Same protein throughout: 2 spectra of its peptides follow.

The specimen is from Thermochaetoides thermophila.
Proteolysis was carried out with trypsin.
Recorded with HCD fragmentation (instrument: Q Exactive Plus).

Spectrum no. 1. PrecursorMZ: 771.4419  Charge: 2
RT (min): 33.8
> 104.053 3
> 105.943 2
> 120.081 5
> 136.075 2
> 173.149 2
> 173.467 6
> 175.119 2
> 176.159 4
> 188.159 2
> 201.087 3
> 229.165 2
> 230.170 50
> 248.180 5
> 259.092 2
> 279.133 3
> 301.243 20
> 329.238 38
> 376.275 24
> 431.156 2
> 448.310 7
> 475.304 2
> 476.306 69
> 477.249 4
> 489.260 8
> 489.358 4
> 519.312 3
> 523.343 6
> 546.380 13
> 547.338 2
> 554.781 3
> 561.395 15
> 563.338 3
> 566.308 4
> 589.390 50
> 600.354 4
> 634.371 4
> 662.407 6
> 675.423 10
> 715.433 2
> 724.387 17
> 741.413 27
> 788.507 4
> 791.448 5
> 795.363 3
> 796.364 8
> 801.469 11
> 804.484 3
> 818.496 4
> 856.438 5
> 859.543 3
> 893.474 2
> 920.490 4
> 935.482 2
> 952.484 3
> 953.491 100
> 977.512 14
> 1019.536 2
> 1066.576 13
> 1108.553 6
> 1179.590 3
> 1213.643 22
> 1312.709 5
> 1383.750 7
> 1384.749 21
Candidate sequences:
#1 (+229.16)-VFIPDW(+31.99)FK(+229.16) [highly likely]
Peak annotations:
| m/z | ion |
|---|---|
| 120.08 | immonium F |
| 230.17 | intact tag |
| 301.24 | a1 |
| 329.24 | b1 |
| 376.28 | y1 |
| 431.16 | PDW(+31.99) internal |
| 448.31 | a2 |
| 476.31 | b2 |
| 477.25 | y5²⁺ |
| 523.34 | y2 |
| 561.40 | a3 |
| 589.39 | b3 |
| 724.39 | y3-NH3 |
| 741.41 | y3 |
| 801.47 | b5 |
| 856.44 | y4 |
| 935.48 | y5-H2O |
| 953.49 | y5 |
| 1019.54 | b6 |
| 1066.58 | y6 |
| 1213.64 | y7 |

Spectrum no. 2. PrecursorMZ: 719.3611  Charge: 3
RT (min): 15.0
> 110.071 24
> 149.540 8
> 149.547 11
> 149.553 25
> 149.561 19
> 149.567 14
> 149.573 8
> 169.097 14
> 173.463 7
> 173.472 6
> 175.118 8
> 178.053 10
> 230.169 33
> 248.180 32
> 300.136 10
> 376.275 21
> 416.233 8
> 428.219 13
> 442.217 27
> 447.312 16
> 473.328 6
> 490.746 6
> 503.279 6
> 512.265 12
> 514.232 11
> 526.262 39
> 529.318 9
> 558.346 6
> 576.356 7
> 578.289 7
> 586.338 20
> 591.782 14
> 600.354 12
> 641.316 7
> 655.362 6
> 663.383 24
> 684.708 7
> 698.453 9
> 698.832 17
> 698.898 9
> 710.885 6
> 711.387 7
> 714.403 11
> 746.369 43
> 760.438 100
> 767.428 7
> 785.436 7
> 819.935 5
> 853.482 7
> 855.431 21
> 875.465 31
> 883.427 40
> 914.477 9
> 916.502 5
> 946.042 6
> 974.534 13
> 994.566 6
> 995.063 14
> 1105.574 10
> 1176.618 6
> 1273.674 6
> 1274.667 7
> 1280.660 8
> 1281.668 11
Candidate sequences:
#1 (+229.16)-VGAQ(+0.98)C(+57.02)HPAMVDPSEAK(+229.16) [highly likely]
Peak annotations:
| m/z | ion |
|---|---|
| 110.07 | immonium H |
| 169.10 | PA internal |
| 230.17 | intact tag |
| 300.14 | PAM internal |
| 376.28 | y1 |
| 442.22 | b6²⁺ |
| 447.31 | y2 |
| 490.75 | b7²⁺ |
| 514.23 | PAMVD internal |
| 526.26 | b8²⁺ |
| 558.35 | y3-H2O |
| 576.36 | y3 |
| 586.34 | b4 |
| 591.78 | b9²⁺ |
| 641.32 | b10²⁺ |
| 663.38 | y4 |
| 698.83 | b11²⁺ |
| 746.37 | b5 |
| 760.44 | y5 |
| 855.43 | a6 |
| 875.47 | y6 |
| 883.43 | b6 |
| 974.53 | y7 |
| 1105.57 | y8 |
| 1176.62 | y9 |
| 1273.67 | y10 |
| 1274.67 | y10+i |

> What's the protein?
Dienelactone hydrolase domain-containing protein (CTHT_0013300, G0S1E4, Chaetomium thermophilum).

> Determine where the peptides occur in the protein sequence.
VFIPDWFK (167-174), VGAQCHPAMVDPSEAK (252-267).

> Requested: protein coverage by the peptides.
Out of 347 residues, 24; that is 7%.